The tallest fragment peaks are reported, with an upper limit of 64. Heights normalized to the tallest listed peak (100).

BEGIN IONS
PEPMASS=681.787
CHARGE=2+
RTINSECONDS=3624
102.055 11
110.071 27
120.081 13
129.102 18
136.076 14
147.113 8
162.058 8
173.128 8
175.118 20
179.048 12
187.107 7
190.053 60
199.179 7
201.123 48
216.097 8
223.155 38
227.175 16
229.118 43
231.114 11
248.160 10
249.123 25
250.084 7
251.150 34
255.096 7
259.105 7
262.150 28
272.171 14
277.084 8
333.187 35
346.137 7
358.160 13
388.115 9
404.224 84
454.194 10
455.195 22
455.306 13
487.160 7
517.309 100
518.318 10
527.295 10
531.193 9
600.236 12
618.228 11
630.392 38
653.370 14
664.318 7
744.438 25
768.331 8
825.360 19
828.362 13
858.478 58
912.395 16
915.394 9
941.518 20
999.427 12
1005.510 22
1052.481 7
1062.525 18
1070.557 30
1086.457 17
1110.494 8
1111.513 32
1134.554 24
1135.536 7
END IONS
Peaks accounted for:
147.113 y1
248.160 y2
825.360 y7
912.395 y8
999.427 y9
1086.457 y10
129.102 y1-H2O
259.105 b2-H2O
346.137 b3-H2O
102.055 a1
249.123 a2
120.081 immonium F
Leading candidate: EFSSSGFEEDTK (fairly high)
Elemental formula: C58H83N13O25; Calculated mass: 1361.5623 Da; Explained intensity: 13%; Bonds covered: 6 of 11; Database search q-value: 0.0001; Measured neutral mass: 1361.559 Da

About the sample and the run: Proteins were digested with trypsin. Tandem mass spectra were obtained by HCD.